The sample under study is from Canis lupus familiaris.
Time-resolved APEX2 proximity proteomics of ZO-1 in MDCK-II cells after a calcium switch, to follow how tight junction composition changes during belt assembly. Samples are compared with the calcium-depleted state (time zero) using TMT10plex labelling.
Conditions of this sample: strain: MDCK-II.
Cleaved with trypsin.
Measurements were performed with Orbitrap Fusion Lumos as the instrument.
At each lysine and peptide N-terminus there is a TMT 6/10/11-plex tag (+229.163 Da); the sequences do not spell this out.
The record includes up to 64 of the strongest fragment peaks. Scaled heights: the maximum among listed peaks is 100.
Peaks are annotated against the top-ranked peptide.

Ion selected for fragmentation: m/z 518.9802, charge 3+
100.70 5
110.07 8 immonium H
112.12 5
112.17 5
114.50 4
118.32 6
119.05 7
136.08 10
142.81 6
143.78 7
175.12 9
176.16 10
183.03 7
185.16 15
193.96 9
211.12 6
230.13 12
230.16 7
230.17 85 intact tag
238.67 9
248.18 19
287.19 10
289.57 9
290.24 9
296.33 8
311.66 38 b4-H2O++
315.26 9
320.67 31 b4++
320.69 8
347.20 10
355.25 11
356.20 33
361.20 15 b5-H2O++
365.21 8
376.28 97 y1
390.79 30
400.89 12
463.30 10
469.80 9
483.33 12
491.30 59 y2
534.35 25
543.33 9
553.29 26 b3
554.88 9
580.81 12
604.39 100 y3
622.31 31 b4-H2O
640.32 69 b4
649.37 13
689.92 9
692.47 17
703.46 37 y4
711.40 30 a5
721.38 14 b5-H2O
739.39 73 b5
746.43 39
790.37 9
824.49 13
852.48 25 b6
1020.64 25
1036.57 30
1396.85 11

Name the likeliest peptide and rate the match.
HGESVLVLDK
Confidence: 99%

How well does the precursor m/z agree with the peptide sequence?
The calculated m/z equals 518.9800; accordingly, the error equals +0.3 ppm.

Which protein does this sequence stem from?
Exostosin-2 (A0A8C0T858), residues 316 to 325 (shared; other genes: 1).